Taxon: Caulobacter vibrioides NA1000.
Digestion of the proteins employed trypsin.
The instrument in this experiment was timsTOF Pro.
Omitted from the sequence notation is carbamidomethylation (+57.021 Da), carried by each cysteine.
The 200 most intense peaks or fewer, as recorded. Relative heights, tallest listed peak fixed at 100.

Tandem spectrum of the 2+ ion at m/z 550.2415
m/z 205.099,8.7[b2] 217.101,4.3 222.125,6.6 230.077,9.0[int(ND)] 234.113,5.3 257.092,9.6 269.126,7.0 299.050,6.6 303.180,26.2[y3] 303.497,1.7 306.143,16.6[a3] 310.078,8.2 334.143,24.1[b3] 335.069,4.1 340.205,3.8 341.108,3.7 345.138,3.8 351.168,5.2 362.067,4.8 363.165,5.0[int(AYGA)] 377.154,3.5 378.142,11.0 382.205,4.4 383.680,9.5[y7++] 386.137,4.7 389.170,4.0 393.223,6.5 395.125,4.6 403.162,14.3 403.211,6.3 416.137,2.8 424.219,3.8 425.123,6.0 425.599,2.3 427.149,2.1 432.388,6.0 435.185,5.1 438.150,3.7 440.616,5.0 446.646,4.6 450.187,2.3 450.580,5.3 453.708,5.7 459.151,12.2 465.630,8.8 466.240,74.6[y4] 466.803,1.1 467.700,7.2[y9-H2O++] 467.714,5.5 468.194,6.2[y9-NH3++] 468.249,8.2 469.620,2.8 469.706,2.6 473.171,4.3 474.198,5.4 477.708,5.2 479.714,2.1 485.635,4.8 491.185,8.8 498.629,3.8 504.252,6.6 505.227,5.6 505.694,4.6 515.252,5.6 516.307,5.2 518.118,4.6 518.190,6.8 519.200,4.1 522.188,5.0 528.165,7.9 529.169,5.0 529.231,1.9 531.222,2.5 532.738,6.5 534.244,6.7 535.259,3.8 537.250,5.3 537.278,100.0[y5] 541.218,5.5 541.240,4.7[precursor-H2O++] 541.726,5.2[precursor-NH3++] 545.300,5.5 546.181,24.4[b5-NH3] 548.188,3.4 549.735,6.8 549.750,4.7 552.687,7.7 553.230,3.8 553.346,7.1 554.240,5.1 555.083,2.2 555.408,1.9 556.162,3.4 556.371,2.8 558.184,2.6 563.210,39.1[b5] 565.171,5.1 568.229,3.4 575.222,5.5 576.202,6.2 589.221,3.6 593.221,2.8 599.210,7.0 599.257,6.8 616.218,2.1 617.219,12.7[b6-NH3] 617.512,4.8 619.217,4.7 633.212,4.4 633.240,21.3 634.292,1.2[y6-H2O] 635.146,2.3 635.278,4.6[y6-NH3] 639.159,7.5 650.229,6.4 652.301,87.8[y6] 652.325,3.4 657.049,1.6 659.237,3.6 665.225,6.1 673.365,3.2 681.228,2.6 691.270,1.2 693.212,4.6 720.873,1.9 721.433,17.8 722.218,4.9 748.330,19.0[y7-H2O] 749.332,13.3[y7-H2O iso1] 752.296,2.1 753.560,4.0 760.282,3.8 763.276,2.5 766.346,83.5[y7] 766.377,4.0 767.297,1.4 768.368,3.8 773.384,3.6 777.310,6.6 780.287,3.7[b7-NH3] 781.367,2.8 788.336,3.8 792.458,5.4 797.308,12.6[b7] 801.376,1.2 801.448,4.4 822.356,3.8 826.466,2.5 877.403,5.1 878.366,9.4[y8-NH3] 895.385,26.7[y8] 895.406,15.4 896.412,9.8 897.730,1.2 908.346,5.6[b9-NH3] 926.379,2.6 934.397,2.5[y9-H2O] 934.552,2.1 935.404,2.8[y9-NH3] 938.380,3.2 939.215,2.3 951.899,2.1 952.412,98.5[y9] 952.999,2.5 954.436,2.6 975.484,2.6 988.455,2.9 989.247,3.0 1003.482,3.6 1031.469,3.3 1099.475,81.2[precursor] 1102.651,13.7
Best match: FGQ(+0.98)NDAYGAR
Confidence in the match: 99%
Molecular formula: C47H66N14O17; Calculated mass: 1098.4730 Da; Precursor mass error: -4.2 ppm; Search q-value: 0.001; Organism: Caulobacter vibrioides; Neutral mass: 1098.468 Da; Order not shown by the fragments: G8-R10